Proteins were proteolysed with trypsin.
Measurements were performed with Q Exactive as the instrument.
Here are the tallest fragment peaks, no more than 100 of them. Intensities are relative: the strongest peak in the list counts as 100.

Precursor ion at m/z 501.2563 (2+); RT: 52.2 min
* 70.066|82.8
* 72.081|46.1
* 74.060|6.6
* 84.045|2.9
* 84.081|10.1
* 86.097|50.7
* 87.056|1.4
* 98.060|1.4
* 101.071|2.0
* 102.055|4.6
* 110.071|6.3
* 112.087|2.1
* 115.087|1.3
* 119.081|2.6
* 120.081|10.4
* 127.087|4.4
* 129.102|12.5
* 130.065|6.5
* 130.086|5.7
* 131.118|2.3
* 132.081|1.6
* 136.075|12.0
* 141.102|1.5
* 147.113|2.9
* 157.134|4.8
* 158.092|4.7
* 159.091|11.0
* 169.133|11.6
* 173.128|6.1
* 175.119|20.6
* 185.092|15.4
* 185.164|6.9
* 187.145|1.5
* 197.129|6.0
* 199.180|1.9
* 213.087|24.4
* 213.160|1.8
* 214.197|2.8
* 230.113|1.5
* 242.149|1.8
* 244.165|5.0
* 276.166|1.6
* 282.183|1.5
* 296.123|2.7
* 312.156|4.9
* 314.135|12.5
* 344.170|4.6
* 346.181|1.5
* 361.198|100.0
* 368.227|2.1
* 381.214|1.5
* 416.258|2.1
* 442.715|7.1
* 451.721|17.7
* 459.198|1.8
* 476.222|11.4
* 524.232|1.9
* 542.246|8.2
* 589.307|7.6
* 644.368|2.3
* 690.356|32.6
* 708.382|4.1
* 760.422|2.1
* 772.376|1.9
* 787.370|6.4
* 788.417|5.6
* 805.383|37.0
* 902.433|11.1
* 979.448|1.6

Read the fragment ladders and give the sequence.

The precursor ion at m/z 501.2563 carries charge 2+, so its neutral mass is 1000.498 Da.

Reading the y ions from the C-terminus, with water plus a proton (19.018) as the start:
y1 175.119: +156.101 = R
y2 361.198: +186.079 = W
y3 476.222: +115.024 = D
y4 589.307: +113.085 = L/I
y5 690.356: +101.049 = T
y6 805.383: +115.027 = D
y7 902.433: +97.050 = P
Interval from the last y ion to the full peptide (MH+): 99.07 = V

Start at 1.007 (a proton) and follow the b series from the N-terminus:
b2 197.129: +196.122 = a gap (could be P + V, in either order)
b3 312.156: +115.027 = D

Match: VPDTIDWR, calculated mass 1000.498 Da. The ladders do not distinguish L from I.

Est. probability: 99%
Ion assignments: 361.198 y2, 70.066 imm. P, 86.097 imm. L/I, 72.081 imm. V, 805.383 y6, 690.356 y5, 213.087 int(PD), 175.119 y1, 451.721 y7^2, 185.092 int(PD-CO), 314.135 int(PDT), 169.133 a2, 476.222 y3, 902.433 y7, 159.091 imm. W, 542.246 int(PDTID), 589.307 y4, 442.715 y7-H2O^2, 74.060 imm. T, 787.370 y6-H2O, 197.129 b2, 312.156 b3, 158.092 y1-NH3, 344.170 y2-NH3, 296.123 int(PDT-H2O), 112.087 imm. R-NH3, 459.198 y3-NH3